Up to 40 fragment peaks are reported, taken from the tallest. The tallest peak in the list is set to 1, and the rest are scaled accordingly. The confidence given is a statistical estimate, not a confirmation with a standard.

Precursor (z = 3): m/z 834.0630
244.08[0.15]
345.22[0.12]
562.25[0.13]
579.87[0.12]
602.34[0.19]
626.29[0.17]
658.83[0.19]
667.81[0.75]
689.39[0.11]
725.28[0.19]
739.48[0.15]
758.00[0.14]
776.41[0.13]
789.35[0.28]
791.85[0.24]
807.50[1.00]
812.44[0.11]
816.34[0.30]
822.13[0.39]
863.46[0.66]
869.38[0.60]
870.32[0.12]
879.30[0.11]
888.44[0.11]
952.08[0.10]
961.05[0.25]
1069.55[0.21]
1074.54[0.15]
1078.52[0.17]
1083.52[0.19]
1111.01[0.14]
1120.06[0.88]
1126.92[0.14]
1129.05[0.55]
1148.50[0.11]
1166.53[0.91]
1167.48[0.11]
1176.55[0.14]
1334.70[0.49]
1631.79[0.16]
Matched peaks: 244.08 y2 | 345.22 y3 | 562.25 y5 | 602.34 b4 | 658.83 b12-H2O^2 | 667.81 b12^2 | 689.39 b5 | 725.28 y6 | 758.00 b14-H2O^2 | 776.41 b6 | 807.50 b15-H2O^2 | 812.44 y7 | 816.34 b15^2 | 863.46 b7 | 869.38 y8 | 870.32 y8 13C | 888.44 b17^2 | 961.05 b18-H2O^2 | 1069.55 y10 | 1078.52 b20^2 | 1120.06 b21-H2O^2 | 1129.05 b21^2 | 1148.50 y11-H2O | 1166.53 y11 | 1167.48 y11 13C | 1176.55 b10 | 1334.70 b12 | 1631.79 b15
Suggested sequence: [+229.1629]-TASISSSPSEGTPTVGSYGC[+57.0215]TPQ
Posterior probability: 99%
Modifications: a TMT 6/10/11-plex tag on the N-terminus and carbamidomethylation on C20
Molecular formula: C101[13C]4H167N26[15N]O41S
Precursor error: +1.3 ppm
Protein match: La-related protein 1 (LARP1, Q6PKG0)
Residues: 845-867
Termini: one end was not made by the enzyme

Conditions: The sample was taken from Homo sapiens. Sample conditions: run type: fraction series; strain: Jurkat; material: cells; health: T-cell acute lymphoblastic leukemia cell line; time: 4 hours; tmt channels: vehicle (DMSO) x3, ALV1 1 µM, ALV2 1 µM; fraction: 7. Digestion of the proteins employed trypsin. The spectra come from Orbitrap Fusion Lumos, and fragmentation was by CID. The fragment scans are low resolution (about ±0.5 m/z).